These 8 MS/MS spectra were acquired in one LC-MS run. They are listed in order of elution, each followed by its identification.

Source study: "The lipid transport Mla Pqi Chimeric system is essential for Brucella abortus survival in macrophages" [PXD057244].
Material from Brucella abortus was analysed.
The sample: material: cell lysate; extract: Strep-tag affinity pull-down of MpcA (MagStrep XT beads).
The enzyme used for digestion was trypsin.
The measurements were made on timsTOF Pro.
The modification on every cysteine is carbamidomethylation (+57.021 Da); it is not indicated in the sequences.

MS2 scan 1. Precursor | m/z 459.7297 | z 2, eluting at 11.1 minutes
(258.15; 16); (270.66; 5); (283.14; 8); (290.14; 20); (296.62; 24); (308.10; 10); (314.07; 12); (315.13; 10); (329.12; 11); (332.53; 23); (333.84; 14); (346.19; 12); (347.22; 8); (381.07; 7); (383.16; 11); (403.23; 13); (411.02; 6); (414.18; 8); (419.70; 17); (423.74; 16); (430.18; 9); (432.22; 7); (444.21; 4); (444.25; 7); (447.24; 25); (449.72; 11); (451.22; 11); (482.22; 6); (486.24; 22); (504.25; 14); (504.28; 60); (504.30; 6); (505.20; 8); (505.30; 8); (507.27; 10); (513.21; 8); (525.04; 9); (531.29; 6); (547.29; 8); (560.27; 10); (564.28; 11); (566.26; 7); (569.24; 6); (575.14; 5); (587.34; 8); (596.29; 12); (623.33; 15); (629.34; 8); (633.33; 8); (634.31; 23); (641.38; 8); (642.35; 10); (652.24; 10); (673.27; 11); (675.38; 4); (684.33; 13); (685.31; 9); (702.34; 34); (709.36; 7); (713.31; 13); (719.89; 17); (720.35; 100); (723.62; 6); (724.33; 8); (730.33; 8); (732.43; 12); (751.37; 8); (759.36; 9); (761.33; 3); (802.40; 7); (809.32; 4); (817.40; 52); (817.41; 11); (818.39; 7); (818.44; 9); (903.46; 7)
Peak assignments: 290.14 [y2]; 403.23 [y3]; 504.28 [y4]; 720.35 [y6]; 817.40 [y7]; 702.34 [y6-H2O]; 451.22 [precursor-NH3 2+]
Ranking: {"TPSETIDR": "near certain, 99%"}

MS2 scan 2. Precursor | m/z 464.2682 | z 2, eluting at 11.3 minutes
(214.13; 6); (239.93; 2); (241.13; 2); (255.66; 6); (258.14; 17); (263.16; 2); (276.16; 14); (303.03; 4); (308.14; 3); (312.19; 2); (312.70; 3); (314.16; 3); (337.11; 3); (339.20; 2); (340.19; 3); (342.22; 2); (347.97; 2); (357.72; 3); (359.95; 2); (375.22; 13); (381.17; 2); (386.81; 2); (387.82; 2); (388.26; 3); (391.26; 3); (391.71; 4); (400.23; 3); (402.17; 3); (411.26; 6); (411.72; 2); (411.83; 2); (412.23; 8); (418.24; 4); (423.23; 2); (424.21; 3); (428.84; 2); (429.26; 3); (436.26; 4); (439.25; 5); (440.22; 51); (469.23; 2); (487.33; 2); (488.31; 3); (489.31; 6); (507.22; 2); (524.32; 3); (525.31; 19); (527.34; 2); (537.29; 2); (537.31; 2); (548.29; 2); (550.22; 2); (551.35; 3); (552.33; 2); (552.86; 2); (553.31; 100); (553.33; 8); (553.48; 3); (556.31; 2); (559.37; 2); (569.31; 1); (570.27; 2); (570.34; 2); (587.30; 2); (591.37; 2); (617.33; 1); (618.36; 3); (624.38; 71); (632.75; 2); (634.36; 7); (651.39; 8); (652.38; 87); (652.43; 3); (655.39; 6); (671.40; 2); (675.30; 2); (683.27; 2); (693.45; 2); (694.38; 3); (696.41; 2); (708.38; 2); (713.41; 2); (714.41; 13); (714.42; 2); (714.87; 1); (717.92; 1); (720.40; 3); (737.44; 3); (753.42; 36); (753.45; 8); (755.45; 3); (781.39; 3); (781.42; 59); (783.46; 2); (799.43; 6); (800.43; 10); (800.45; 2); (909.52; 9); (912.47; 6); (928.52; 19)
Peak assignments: 276.16 [y2]; 375.22 [y3]; 488.31 [y4]; 714.41 [y6]; 214.13 [b2]; 440.22 [b4]; 553.31 [b5]; 652.38 [b6]; 781.42 [b7]; 258.14 [y2-H2O]; 525.31 [a5]; 624.38 [a6]; 753.42 [a7]; 340.19 [internal PEL]
Ranking: {"GRPELVEK": "near certain, 99%"}

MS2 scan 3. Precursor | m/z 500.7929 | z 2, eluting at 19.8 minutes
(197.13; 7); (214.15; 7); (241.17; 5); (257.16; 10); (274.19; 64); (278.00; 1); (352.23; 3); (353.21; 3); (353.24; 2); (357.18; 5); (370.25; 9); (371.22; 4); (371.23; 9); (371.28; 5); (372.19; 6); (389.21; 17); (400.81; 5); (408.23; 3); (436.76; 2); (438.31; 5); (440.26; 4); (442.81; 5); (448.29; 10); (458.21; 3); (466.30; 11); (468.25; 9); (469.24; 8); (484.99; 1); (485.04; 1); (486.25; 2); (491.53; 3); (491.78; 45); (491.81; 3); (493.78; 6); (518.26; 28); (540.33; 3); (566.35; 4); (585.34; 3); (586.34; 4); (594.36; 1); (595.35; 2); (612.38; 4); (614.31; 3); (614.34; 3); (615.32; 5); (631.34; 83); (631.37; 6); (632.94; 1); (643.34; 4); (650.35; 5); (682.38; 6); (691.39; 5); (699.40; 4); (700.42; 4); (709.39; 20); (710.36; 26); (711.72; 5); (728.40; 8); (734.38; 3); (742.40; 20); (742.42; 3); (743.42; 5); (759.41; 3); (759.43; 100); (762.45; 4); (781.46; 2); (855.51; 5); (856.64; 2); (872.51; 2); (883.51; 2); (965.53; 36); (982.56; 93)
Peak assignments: 274.19 [y2]; 389.21 [y3]; 518.26 [y4]; 631.34 [y5]; 759.43 [y6]; 872.51 [y7]; 436.76 [y7 2+]; 370.25 [b3]; 257.16 [y2-NH3]; 372.19 [y3-NH3]; 614.31 [y5-NH3]; 742.42 [y6-NH3]; 371.22 [y6-H2O 2+]; 352.23 [b3-H2O]; 466.30 [b4-NH3]; 594.36 [b5-H2O]; 595.35 [b5-NH3]; 709.39 [b6-H2O]; 710.36 [b6-NH3]; 214.15 [a2]; 491.78 [precursor-H2O 2+]; 371.23 [internal KLE]; 486.25 [internal KLED]
Ranking: {"QLKLEDVR": "near certain, 99%"}

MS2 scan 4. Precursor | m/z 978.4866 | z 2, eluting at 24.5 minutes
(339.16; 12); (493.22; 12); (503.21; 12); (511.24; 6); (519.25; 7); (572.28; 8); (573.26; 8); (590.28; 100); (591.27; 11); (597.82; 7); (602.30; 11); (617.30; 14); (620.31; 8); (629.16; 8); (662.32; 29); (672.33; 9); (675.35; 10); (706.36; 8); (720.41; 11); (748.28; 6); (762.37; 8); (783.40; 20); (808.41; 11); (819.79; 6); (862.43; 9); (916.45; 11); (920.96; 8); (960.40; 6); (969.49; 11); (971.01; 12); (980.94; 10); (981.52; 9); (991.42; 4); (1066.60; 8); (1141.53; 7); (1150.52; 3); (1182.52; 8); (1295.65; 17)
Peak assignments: 493.22 [y6]; 590.28 [y7]; 762.37 [y9]; 720.41 [b7]; 597.82 [b12 2+]; 1295.65 [b13]; 572.28 [y7-H2O]; 675.35 [b14-NH3 2+]; 969.49 [precursor-H2O 2+]
Ranking: {"AIAEHVVSSATQTAPTGTSGA": "very likely, 90%"}

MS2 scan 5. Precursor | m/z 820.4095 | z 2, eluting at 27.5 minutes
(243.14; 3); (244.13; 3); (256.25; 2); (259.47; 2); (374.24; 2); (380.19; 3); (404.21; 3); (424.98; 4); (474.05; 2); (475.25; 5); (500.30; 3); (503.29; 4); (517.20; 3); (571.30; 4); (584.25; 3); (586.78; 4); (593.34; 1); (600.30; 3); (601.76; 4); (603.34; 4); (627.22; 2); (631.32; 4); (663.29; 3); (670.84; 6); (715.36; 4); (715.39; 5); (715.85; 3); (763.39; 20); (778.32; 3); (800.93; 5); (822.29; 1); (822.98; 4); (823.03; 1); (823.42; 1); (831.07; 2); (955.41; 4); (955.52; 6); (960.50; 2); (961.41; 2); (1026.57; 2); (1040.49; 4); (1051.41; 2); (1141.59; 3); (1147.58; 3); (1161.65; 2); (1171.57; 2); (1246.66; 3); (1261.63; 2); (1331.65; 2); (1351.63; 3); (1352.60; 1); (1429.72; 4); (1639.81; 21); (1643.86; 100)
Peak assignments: 404.21 [y4]; 475.25 [y5]; 603.34 [y6]; 960.50 [y9]; 1331.65 [y12]; 763.39 [y14 2+]; 380.19 [b4]; 1351.63 [b12]; 663.29 [b6-NH3]; 778.32 [b7-NH3]
Ranking: {"NPPANWDELKADAAK": "near certain, 99%"}

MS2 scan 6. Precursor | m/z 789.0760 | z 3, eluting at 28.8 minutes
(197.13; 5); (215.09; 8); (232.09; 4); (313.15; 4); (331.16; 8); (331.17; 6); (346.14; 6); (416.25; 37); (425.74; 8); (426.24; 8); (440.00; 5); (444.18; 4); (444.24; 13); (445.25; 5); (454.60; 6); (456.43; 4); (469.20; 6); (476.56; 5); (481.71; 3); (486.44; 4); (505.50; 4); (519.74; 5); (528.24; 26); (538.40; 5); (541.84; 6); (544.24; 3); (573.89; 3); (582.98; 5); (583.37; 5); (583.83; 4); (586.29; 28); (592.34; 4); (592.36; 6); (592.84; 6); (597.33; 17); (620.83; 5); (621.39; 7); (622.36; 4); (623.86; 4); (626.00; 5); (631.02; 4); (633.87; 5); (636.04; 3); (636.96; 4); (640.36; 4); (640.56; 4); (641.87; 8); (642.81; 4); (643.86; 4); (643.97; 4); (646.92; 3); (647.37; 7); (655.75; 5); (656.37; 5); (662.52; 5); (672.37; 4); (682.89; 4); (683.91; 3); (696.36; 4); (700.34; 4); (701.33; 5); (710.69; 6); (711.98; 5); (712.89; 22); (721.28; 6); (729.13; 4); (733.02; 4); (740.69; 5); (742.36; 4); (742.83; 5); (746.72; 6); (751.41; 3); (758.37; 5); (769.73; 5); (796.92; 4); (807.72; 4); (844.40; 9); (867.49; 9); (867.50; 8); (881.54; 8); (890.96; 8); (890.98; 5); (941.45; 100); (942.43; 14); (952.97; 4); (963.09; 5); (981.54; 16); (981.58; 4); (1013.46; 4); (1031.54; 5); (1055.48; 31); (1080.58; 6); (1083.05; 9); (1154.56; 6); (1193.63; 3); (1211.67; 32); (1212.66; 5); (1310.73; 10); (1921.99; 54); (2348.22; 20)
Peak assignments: 586.29 [y5]; 700.34 [y6]; 844.40 [y8]; 941.45 [y9]; 1055.48 [y10]; 528.24 [y10 2+]; 1154.56 [y11]; 742.83 [y14 2+]; 1921.99 [y18]; 1083.05 [y21 2+]; 444.24 [b5]; 640.36 [b7]; 881.54 [b9]; 1211.67 [b12]; 1310.73 [b13]; 712.89 [b14 2+]; 519.74 [y10-NH3 2+]; 952.97 [y18-NH3 2+]; 426.24 [b5-H2O]; 622.36 [b7-H2O]; 597.33 [b12-H2O 2+]; 416.25 [a5]; 197.13 [internal VP]; 232.09 [internal SSG]
Ranking: {"LSSGVPVKIDNTVNPSGNPADRQ": "very likely, 90%"}

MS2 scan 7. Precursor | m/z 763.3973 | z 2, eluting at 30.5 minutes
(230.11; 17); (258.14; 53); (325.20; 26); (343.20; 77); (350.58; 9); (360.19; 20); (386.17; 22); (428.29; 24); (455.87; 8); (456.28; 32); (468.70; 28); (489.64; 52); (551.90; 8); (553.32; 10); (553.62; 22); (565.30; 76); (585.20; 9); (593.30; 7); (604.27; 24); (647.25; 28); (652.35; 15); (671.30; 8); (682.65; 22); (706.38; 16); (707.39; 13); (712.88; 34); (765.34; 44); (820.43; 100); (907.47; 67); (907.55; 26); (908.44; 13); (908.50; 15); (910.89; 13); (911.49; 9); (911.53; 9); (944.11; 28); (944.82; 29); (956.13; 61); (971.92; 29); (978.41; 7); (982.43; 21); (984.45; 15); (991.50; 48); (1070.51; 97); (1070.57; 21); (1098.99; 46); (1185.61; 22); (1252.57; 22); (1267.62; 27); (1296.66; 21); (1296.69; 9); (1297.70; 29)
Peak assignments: 565.30 [y5]; 820.43 [y8]; 1070.51 [y10]; 1296.69 [y12]; 712.88 [y13 2+]; 230.11 [b2]; 343.20 [b3]; 456.28 [b4]; 706.38 [b6]
Ranking: {"TQILYSPASPYSAK": "very likely, 90%"}

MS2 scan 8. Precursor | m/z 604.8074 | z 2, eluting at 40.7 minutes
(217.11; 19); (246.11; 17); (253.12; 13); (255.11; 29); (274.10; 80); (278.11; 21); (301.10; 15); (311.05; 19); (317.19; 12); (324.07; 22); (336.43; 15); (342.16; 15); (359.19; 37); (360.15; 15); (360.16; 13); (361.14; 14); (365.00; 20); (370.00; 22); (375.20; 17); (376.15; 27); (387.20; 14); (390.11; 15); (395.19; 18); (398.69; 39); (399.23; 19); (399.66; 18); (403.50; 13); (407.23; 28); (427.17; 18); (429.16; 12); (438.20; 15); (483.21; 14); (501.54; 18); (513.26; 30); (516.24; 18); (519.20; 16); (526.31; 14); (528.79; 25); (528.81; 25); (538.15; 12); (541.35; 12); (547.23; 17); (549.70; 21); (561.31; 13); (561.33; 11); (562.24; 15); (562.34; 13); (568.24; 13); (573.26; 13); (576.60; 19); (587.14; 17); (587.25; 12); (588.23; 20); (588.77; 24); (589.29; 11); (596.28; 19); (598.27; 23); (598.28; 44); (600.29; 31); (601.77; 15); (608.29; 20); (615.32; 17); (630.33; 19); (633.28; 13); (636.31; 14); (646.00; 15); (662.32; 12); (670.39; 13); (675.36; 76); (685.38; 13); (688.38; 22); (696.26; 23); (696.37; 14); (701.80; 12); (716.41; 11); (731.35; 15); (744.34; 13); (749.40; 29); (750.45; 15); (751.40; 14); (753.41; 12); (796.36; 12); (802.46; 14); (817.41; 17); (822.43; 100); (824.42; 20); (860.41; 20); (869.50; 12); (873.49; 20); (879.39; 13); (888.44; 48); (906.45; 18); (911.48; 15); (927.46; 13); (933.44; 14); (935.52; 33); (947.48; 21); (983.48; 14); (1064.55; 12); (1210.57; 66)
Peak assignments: 561.31 [y4]; 675.36 [y5]; 822.43 [y6]; 935.52 [y7]; 1064.55 [y8]; 274.10 [b3]; 516.24 [b5-H2O]; 246.11 [a3]
Ranking: {"SGEIFNLICR": "near certain, 99%"}